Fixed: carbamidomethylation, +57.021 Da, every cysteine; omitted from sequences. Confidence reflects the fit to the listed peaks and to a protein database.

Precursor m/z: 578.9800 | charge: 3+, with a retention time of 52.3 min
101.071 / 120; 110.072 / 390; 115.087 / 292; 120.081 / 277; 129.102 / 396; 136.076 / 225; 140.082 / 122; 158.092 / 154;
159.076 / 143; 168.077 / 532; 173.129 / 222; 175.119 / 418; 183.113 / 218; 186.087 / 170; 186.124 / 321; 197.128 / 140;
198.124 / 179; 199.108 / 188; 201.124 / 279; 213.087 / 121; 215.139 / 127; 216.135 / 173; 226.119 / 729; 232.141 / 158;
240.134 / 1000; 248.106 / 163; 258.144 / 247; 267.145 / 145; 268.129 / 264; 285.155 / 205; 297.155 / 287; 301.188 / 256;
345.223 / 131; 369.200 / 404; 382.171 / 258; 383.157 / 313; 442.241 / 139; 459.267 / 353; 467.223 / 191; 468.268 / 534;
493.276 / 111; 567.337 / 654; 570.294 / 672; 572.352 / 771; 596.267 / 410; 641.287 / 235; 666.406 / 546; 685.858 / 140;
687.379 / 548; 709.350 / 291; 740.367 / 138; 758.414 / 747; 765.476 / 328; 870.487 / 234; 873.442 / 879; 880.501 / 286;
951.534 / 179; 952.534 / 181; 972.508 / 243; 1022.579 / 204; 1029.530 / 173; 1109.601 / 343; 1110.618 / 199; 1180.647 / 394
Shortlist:
1) LSGAPQASAADVVVVHGR at M+1 (85%)
2) something unlisted (15%)
Modified residues: none; Formula: C74H124N24O24; Theoretical neutral mass: 1732.9220 Da; Bonds covered: 14 of 17; Protein: 3-ketoacyl-CoA thiolase, peroxisomal (ACAA1, P09110); Protein's organism: Homo sapiens; Precursor neutral mass: 1733.918 Da (M+1 peak); Order not fixed by the main ion series: L1-S2, A4-Q6
Fragment annotation:
ion	m/z
y1	175.119
y2	232.141
y3	369.200
y4	468.268
y5	567.337
y6	666.406
y7	765.476
y8	880.501
y9	951.534
y10	1022.579
y11	1109.601
y12	1180.647
b2	201.124
b3	258.144
y1-17	158.092
b2-18	183.113
b3-18	240.134
a2	173.129
internal GAP	226.119
internal APQ	297.155
imm. Q	101.071
imm. H	110.072
y9 iso1	952.534

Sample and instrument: Species: Homo sapiens. Experimental condition: material: primary fibroblasts; treatment: interleukin 1-beta; extract: cytoplasmic fraction; method: Q Exactive, data-dependent, label-free. MS2 fragmentation method: HCD.